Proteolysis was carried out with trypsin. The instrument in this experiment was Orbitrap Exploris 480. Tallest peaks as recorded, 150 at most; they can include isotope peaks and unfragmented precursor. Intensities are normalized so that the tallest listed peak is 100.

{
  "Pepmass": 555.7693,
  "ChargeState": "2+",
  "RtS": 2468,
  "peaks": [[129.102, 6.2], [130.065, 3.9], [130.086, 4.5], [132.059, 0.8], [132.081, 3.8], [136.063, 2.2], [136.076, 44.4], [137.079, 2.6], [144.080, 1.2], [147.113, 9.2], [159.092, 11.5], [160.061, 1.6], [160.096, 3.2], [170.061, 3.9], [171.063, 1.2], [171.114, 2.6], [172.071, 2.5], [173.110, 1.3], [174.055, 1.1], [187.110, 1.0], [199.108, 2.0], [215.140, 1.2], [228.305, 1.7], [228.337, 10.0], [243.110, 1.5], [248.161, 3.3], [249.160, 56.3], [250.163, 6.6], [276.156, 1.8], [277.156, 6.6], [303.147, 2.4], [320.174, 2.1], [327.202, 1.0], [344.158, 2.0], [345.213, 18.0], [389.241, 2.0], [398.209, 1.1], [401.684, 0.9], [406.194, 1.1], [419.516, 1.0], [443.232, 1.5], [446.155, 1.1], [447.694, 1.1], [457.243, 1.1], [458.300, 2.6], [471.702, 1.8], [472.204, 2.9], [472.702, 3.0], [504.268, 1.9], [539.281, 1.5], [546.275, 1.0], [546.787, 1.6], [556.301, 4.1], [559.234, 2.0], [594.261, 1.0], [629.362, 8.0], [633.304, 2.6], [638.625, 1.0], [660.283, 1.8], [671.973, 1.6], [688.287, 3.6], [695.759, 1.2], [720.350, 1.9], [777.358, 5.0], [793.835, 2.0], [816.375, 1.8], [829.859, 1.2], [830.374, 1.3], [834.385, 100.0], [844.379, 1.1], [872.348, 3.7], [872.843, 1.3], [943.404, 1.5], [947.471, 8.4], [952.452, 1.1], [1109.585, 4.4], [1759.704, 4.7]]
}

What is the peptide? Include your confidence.
YIGGSEDLEK
Estimated probability: 0.99

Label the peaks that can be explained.
y1 (147.11) | y2 (276.16) | y3 (389.24) | y4 (504.27) | y5 (633.30) | y6 (720.35) | y7 (777.36) | y8 (834.39) | y9 (947.47) | b2 (277.16) | y1-H2O (129.10) | y1-NH3 (130.09) | y8-H2O (816.38) | a2 (249.16) | internal IG (171.11) | Imm-Y (136.08) | Imm-Y M+1 (137.08) | a2 M+1 (250.16)

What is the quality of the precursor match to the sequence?
Expected m/z 555.7693; deviation 0.0 ppm.